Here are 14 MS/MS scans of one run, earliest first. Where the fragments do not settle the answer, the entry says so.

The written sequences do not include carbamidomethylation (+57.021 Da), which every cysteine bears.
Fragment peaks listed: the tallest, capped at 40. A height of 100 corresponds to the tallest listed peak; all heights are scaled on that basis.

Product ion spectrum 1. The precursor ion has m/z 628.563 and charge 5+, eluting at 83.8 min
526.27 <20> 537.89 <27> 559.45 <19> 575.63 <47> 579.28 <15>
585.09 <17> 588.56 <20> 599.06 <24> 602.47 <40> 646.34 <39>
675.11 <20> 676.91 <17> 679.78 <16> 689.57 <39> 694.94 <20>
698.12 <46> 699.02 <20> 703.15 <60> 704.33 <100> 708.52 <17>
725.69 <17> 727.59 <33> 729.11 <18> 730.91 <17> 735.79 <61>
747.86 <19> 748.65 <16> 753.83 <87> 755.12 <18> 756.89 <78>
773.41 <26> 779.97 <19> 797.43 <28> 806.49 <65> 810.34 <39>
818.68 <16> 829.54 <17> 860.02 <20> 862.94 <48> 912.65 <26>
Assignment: DSKIDKSSVNEIVLVGGSTRIPRIQKLVS (0.90)
Calculated monoisotopic mass: 3137.7772 Da
Share of listed intensity explained: 26%
Precursor neutral mass: 3137.779 Da
Order taken from the database: D1-D5, K6-E11, I12-V13, G16-S29
Peak identities: 756.89 y14²⁺, 806.49 y15²⁺ +V, 575.63 y16³⁺ +L, 646.34 y18³⁺ +IV, 559.45 b5, 602.47 b11²⁺, 708.52 b13²⁺ +IV, 537.89 b10²⁺ or y15³⁺

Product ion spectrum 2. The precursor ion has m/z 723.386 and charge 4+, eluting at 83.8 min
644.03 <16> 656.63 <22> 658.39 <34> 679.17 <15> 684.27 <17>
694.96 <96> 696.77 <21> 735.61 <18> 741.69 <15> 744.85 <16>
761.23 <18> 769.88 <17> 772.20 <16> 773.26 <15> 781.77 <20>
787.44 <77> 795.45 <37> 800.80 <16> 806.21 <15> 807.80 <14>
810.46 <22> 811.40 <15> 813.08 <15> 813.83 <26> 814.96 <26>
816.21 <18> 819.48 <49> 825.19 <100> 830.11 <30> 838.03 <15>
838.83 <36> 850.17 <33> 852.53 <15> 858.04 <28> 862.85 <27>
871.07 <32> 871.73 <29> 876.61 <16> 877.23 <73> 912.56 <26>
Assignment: DFGVLHRNEFSGALSGLTRVRRFQQ (0.90)
Calculated monoisotopic mass: 2889.5110 Da
Share of listed intensity explained: 13%
Precursor neutral mass: 2889.515 Da
Order taken from the database: D1-L5, H6-F10, G12-Q25
Peak identities: 795.45 y14²⁺, 838.83 y15²⁺ +S, 787.44 y20³⁺

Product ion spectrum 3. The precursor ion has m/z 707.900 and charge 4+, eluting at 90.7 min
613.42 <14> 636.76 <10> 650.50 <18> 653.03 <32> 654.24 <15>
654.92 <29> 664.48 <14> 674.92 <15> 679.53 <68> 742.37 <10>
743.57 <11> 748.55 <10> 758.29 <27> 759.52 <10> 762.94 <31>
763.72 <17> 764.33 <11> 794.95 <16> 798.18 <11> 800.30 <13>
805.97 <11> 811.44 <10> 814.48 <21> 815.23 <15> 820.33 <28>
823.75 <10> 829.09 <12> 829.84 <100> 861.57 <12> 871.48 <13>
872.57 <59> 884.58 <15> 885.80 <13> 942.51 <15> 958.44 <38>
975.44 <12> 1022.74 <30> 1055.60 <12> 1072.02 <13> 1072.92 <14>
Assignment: DVKSQKVEFENPLILLSEKKVSAVQ (0.99)
Calculated monoisotopic mass: 2827.5695 Da
Share of listed intensity explained: 47%
Precursor neutral mass: 2827.571 Da
Order taken from the database: D1-V2, S4-K6, P12-I14, S17-Q25
Peak identities: 975.44 y9, 762.94 y14²⁺, 820.33 y15²⁺ +N, 884.58 y16²⁺ +E, 958.44 y17²⁺ +F, 1022.74 y18²⁺ +E, 1072.02 y19²⁺ +V, 829.84 y22³⁺ +SQK, 872.57 y23³⁺ +K, 653.03 b11²⁺, 814.48 b14²⁺ +PLI, 871.48 y8-NH3 or b15²⁺

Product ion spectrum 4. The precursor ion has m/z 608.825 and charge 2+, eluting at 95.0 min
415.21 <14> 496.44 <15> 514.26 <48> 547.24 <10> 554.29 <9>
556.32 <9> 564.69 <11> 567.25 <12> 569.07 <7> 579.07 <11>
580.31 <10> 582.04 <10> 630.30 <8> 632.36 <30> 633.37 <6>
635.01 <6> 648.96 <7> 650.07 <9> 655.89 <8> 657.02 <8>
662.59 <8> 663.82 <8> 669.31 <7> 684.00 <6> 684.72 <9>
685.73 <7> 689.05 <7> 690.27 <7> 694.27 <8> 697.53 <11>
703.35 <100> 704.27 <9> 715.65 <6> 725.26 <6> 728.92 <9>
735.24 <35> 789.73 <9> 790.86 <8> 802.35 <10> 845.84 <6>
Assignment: DSIVVAPSQTLS (0.90)
Calculated monoisotopic mass: 1215.6347 Da
Share of listed intensity explained: 44%
Precursor neutral mass: 1215.635 Da
Order taken from the database: D1-V4, P7-S12
Peak identities: 632.36 y6, 703.35 y7 +A, 802.35 y8 +V, 415.21 b4, 514.26 b5 +V, 567.25 b6-H2O, 633.37 y6 M+1, 704.27 y7 M+1

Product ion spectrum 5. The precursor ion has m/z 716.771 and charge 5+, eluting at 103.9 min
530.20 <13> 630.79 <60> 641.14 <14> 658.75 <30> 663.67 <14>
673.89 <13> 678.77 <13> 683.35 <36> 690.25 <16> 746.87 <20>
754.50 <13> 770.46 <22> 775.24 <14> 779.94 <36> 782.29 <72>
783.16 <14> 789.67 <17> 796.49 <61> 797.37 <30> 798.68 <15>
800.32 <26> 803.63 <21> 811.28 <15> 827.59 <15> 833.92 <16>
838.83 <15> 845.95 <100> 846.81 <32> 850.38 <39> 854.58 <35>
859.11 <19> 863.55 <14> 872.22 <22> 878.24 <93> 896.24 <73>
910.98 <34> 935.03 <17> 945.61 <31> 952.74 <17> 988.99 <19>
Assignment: DARKIWCFGPDTTGANVVVDQTKAVAYLNEIK (0.90)
Calculated monoisotopic mass: 3578.8192 Da
Share of listed intensity explained: 34%
Precursor neutral mass: 3578.819 Da
Order taken from the database: D1-W6, C7-D11, T12-G14, N16-V17, V19-V25, A26-K32
Peak identities: 850.38 y7, 796.49 y14²⁺, 845.95 y15²⁺ +V, 952.74 y17²⁺ +NV, 770.46 b6, 673.89 b11²⁺, 803.63 b14²⁺ +TTG, 945.61 b17²⁺ +ANV, 630.79 b17³⁺, 910.98 b25³⁺

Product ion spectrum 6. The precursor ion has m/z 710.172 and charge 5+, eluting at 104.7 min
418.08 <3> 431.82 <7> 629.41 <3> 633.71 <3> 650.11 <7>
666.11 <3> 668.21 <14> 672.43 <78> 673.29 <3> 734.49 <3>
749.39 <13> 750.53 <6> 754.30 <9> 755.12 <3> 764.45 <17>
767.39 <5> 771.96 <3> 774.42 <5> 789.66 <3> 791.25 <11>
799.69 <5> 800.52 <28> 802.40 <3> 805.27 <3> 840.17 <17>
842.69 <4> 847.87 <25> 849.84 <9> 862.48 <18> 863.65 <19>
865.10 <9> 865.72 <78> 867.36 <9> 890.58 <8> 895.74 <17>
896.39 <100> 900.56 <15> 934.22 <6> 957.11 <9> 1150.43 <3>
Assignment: DGYRSAVLPANLLQAQRDYFGAHTFRVLPEAA (0.90)
Calculated monoisotopic mass: 3545.8168 Da
Share of listed intensity explained: 19%
Precursor neutral mass: 3545.824 Da
Order taken from the database: D1-V7, N11-L12, L13-Q16, R17-A32
Peak identities: 764.45 y20³⁺, 840.17 y22³⁺ +NL, 863.65 y23³⁺ +A, 749.39 b7, 862.48 b8 +L, 431.82 b8²⁺, 629.41 b12²⁺, 849.84 b16²⁺, 750.53 b7 M+1

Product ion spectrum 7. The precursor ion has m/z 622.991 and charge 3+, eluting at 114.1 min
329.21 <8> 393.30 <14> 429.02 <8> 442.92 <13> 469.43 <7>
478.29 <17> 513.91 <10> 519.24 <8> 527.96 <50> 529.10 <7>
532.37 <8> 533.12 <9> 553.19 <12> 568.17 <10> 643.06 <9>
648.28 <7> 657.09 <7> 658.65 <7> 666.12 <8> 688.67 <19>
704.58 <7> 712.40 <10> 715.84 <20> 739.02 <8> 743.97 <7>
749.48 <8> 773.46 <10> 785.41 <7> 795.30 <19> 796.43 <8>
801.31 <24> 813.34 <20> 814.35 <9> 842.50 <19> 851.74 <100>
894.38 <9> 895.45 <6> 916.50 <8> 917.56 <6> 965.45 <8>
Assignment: DKKNDAIVAVFDLGGGTF (0.99)
Calculated monoisotopic mass: 1865.9523 Da
Share of listed intensity explained: 65%
Precursor neutral mass: 1865.951 Da
Order taken from the database: D1-I7, D12-L13
Peak identities: 666.12 y7, 813.34 y8 +F, 785.41 b7, 393.30 b7²⁺, 442.92 b8²⁺ +V, 478.29 b9²⁺ +A, 527.96 b10²⁺ +V, 715.84 b13²⁺ +FDL, 743.97 b14²⁺ +G, 801.31 b16²⁺ +GG, 851.74 b17²⁺ +T, 568.17 b17³⁺, 648.28 y7-H2O, 795.30 y8-H2O, 965.45 y10-H2O, 842.50 b17-H2O²⁺, 796.43 y8-H2O M+1, 814.35 y8 M+1

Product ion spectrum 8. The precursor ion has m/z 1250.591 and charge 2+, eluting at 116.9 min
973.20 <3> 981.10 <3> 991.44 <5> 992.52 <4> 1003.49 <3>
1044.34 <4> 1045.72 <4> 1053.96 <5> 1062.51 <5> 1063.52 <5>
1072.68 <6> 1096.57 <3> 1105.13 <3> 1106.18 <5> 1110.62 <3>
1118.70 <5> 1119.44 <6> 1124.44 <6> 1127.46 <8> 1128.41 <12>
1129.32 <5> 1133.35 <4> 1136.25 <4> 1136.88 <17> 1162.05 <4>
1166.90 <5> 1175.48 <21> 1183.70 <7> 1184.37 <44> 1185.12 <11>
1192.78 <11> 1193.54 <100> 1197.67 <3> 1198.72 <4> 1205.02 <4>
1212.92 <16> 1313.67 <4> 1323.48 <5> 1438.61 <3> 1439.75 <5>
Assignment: DFEQELQTAAQSSSLEKSYELP (0.90)
Calculated monoisotopic mass: 2499.1653 Da
Share of listed intensity explained: 46%
Precursor neutral mass: 2499.167 Da
Order taken from the database: D1-T8, A10-E20, L21-P22
Peak identities: 1438.61 y13, 991.44 b8, 1062.51 b9 +A, 1136.88 b20²⁺, 1184.37 y21-H2O²⁺ or b21-H2O²⁺, 1193.54 y21²⁺ or b21²⁺

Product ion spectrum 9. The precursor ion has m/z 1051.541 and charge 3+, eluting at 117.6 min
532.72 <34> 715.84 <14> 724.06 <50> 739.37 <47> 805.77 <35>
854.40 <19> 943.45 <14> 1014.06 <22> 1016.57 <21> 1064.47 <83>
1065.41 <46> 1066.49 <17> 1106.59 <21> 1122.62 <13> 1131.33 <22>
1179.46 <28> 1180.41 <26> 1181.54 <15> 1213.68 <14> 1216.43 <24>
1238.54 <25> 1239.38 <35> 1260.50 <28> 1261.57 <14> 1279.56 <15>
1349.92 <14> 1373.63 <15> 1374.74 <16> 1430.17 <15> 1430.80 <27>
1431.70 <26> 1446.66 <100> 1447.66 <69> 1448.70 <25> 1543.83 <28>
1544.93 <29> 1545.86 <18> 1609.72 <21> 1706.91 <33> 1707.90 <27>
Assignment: DATTVLSRSISELGIYPAVDPLDSKSRMM (0.90)
Calculated monoisotopic mass: 3151.5893 Da
Share of listed intensity explained: 73%
Precursor neutral mass: 3151.601 Da
Order taken from the database: D1-S11, P17-V19, P21-L22, S24-M29
Peak identities: 739.37 y6, 854.40 y7 +D, 1064.47 y9 +PL, 532.72 y9²⁺, 1179.46 y10 +D, 1446.66 y13 +PAV, 724.06 y13²⁺, 1609.72 y14 +Y, 805.77 y14²⁺, 1131.33 b11, 1260.50 b12 +E, 1373.63 b13 +L, 1430.80 b14 +G, 715.84 b14²⁺, 1543.83 b15 +I, 1706.91 b16 +Y, 1016.57 a10, 1065.41 y9 M+1, 1180.41 y10 M+1, 1261.57 b12 M+1, 1431.70 b14 M+1, 1447.66 y13 M+1, 1544.93 b15 M+1, 1707.90 b16 M+1

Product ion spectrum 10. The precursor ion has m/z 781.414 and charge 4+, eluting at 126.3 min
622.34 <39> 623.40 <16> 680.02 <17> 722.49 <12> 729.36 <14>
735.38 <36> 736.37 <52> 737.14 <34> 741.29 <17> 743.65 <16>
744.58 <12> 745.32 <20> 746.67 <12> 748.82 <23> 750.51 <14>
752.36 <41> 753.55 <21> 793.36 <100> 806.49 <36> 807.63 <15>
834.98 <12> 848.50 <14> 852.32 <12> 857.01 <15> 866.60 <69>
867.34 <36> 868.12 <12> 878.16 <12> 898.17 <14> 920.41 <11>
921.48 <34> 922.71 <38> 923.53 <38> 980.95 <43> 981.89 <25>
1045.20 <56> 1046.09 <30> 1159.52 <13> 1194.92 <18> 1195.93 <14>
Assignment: DVFRMARENAPAIIFIDEIDAIATKRF (0.90)
Calculated monoisotopic mass: 3121.6383 Da
Share of listed intensity explained: 51%
Precursor neutral mass: 3121.627 Da
Order taken from the database: D1-A12, I16-D17, A23-F27
Peak identities: 622.34 y5, 735.38 y6 +I, 806.49 y7 +A, 921.48 y8 +D, 680.02 b12²⁺, 736.37 b13²⁺ +I, 793.36 b14²⁺ +I, 866.60 b15²⁺ +F, 980.95 b17²⁺ +ID, 1045.20 b18²⁺ +E, 1159.52 b20²⁺ +ID, 1194.92 b21²⁺ +A, 623.40 y5 M+1, 807.63 y7 M+1

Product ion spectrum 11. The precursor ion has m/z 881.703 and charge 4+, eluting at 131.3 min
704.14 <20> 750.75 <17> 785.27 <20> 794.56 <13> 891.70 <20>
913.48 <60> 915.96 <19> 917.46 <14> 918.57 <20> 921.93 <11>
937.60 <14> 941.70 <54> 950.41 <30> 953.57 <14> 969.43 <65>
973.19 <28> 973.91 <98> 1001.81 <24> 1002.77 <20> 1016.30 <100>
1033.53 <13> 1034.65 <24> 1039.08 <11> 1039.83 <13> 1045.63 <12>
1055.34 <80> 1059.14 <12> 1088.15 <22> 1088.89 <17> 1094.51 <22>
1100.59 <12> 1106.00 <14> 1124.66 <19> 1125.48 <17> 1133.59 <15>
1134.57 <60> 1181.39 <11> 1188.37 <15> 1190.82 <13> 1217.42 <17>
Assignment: DEFEQLGVKVLGTPIDTIITTEDRELFARAM[Oxidation] (0.90)
Calculated monoisotopic mass: 3522.7916 Da
Share of listed intensity explained: 5%
Precursor neutral mass: 3522.783 Da
Order taken from the database: D1-V8, K9-L11, G12-E22, D23-M31
Peak identities: 1124.66 y9, 1133.59 y20²⁺, 918.57 b8

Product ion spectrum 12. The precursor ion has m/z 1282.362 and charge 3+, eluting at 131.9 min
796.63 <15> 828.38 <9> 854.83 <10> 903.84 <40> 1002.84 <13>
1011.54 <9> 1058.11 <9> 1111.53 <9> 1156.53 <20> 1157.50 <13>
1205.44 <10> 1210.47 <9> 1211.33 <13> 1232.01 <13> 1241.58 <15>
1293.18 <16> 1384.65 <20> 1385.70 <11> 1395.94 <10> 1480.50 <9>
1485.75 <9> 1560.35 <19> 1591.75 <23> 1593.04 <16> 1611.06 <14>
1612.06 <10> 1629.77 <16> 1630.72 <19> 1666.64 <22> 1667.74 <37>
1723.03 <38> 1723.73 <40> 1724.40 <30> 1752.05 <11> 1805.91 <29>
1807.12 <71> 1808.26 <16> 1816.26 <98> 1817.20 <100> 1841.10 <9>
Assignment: DGTEGLVRGTAVIDTGSPISIPVGPGTLGRIMNVIGEPV (0.90)
Calculated monoisotopic mass: 3844.0404 Da
Share of listed intensity explained: 52%
Precursor neutral mass: 3844.064 Da
Order taken from the database: D1-R8, G9-V12, I13-D14, G16-S17, P18-I21, P22-V34, G36-E37, P38-V39
Peak identities: 1805.91 y18, 903.84 y18²⁺, 828.38 b8, 1156.53 b12, 1384.65 b14 +ID, 1485.75 b15 +T, 1629.77 b17 +GS, 1666.64 b34²⁺, 1111.53 b34³⁺, 1723.03 b35²⁺ +I, 1816.26 b37²⁺ +GE, 1591.75 y16-H2O, 1011.54 b21-H2O²⁺, 1807.12 b37-H2O²⁺, 1241.58 a13, 1157.50 b12 M+1, 1385.70 b14 M+1, 1630.72 b17 M+1

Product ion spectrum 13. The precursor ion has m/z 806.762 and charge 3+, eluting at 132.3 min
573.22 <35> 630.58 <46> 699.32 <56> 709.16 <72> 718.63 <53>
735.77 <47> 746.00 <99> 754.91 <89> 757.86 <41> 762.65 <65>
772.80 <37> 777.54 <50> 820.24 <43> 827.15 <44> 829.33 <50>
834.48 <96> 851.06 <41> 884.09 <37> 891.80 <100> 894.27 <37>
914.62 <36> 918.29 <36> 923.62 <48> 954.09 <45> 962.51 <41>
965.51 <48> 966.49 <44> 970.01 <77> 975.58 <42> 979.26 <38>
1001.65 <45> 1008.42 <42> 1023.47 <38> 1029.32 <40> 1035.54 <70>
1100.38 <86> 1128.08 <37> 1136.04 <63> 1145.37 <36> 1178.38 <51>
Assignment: DEFEQLGVKVLGTPIDTIITTE (0.90)
Calculated monoisotopic mass: 2417.2577 Da
Share of listed intensity explained: 14%
Precursor neutral mass: 2417.264 Da
Order taken from the database: D1-L6, G7-V8, K9-T13, P14-I19
Peak identities: 829.33 y16²⁺, 918.29 b8, 709.16 b13²⁺, 1035.54 b19²⁺, 1136.04 b21²⁺ +TT

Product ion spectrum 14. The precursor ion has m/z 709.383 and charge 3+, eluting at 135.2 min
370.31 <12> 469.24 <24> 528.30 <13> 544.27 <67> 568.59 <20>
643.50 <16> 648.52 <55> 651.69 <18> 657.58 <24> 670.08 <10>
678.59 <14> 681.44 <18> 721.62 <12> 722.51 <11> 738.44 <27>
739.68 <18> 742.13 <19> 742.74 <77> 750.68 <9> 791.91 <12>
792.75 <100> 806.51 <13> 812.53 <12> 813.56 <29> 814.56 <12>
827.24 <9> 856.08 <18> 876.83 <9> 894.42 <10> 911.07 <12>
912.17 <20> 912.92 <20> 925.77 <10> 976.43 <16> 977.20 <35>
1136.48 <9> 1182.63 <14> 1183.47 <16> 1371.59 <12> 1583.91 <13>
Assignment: DILSDGAASLIGSLGLVPSANVG (0.60)
Precursor neutral mass: 2125.127 Da
Peak identities: 643.50 y7, 813.56 y9 +GL, 1183.47 y13, 657.58 b14²⁺, 742.74 b16²⁺ +GL, 791.91 b17²⁺ +V, 976.43 b21²⁺, 738.44 y8-H2O, 812.53 b9-H2O, 1182.63 b13-H2O, 648.52 b14-H2O²⁺, 544.27 y6 or b5, 814.56 y9 M+1

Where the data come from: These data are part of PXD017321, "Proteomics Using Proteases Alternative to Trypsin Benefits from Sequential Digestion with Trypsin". Species sampled: Schizosaccharomyces pombe OY26. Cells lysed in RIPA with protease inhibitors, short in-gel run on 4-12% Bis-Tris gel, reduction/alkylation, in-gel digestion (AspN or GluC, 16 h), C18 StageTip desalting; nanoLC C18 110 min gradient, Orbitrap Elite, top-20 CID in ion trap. Experimental condition: strain: oy26; material: whole cell lysate; extract: in-gel digest with AspN. The digestion used Asp-N. The spectra come from LTQ Orbitrap Elite, and fragmentation was by CID. MS2 resolution: low (0.5 m/z tolerance).